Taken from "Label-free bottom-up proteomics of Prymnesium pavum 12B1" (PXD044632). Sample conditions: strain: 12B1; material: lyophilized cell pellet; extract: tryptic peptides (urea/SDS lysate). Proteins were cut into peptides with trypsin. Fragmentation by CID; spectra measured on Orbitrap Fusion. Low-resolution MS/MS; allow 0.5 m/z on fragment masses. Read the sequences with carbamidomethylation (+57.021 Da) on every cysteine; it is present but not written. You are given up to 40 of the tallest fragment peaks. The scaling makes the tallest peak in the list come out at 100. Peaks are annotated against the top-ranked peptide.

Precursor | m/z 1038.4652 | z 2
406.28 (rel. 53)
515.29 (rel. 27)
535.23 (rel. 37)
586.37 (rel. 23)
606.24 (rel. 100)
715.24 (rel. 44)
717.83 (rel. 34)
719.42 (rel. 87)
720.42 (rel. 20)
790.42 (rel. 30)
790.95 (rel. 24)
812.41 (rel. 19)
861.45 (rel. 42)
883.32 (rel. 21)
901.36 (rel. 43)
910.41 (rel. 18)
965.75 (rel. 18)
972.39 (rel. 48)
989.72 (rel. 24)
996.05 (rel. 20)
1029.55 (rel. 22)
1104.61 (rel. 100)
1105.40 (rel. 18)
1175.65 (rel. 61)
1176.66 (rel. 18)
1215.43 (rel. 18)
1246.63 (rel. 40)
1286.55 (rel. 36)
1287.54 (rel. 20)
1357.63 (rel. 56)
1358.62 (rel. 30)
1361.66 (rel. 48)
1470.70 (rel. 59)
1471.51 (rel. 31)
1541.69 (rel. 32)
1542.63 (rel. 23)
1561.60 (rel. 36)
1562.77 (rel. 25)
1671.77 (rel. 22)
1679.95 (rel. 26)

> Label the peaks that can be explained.
1104.61 = y11, 606.24 = y6, 719.42 = y7, 1175.65 = y12, 1470.70 = b15, 1357.63 = b14, 406.28 = y4, 972.39 = b10, 1361.66 = y14, 715.24 = b7, 901.36 = b9, 861.45 = y9, 1246.63 = y13, 535.23 = y5, 1286.55 = b13, 1561.60 = y16, 1541.69 = b16, 1471.51 = b15 isotope, 790.42 = y8, 1358.62 = b14 isotope, 515.29 = b5, 1562.77 = y16 isotope, 989.72 = y10, 586.37 = b6, 1542.63 = b16 isotope, 1029.55 = precursor-H2O^2+, 883.32 = b9-H2O, 1287.54 = b13 isotope, 720.42 = y7 isotope, 812.41 = b8-H2O, 910.41 = y18^2+, 1215.43 = b12, 1176.66 = y12 isotope

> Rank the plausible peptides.
GAEWAAEDAADQAALAEGMAK [very strong, 99%]

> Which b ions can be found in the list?
b5, b6, b7, b9, b10, b12, b13, b14, b15 and b16.

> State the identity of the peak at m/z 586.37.
For m/z 586.37, the assignment is b6: the first 6 residues (GAEWAA), charge 1+.

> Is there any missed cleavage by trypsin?
None present.

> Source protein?
Uncharacterized protein (AB1Y20_001817, A0AB34KDJ6), residues 401 to 421.